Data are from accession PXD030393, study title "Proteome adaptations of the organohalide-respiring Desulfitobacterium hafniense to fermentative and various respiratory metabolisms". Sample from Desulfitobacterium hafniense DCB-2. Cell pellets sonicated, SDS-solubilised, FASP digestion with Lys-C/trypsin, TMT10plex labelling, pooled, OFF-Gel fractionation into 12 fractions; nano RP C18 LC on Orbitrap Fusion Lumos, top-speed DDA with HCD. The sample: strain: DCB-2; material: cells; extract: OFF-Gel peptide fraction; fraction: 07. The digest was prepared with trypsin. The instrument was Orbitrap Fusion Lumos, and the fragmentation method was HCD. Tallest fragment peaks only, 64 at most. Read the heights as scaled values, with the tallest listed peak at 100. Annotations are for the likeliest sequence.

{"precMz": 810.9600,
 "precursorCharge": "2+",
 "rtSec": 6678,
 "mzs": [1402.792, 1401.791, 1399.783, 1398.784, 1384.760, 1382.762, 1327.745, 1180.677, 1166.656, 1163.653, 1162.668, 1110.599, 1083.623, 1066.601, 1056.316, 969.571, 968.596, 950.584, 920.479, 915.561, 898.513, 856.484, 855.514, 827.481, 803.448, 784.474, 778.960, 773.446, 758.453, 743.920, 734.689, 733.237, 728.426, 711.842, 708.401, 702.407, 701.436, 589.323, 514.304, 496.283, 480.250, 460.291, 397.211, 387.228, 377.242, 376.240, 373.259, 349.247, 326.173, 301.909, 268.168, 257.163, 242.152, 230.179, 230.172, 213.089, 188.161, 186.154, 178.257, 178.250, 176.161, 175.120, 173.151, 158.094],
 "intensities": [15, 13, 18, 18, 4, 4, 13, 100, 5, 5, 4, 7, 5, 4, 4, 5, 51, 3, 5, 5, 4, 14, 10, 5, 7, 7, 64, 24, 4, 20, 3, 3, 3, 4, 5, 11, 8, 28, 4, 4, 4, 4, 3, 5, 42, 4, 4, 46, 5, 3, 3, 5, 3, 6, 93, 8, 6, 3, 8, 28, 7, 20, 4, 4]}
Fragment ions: 1180.677 (y11-64), 230.172 (cleaved tag), 778.960 (prec-64^2), 968.596 (y9-64), 349.247 (a1), 377.242 (b1), 589.323 (b3), 773.446 (b5), 175.120 (y1), 856.484 (b6-64), 702.407 (b4), 855.514 (y8-64), 701.436 (y6), 784.474 (y7-64), 326.173 (internal PDL), 969.571 (b7-64), 257.163 (y2-17), 1083.623 (y10-64), 920.479 (b6), 373.259 (y3), 158.094 (y1-17), 460.291 (y4), 397.211 (internal PDLA)
Call: (+229.16)-FPDLAM(+15.99)LQSVVR (99%)
Elemental formula: C70[13C]4H122N17[15N]O20S
Precursor mass error: +9.0 ppm
Backbone bonds with an ion: 8 of 11
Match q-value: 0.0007
Measured neutral mass: 1619.905 Da
Order not shown by the fragments: P2-D3, L7-Q8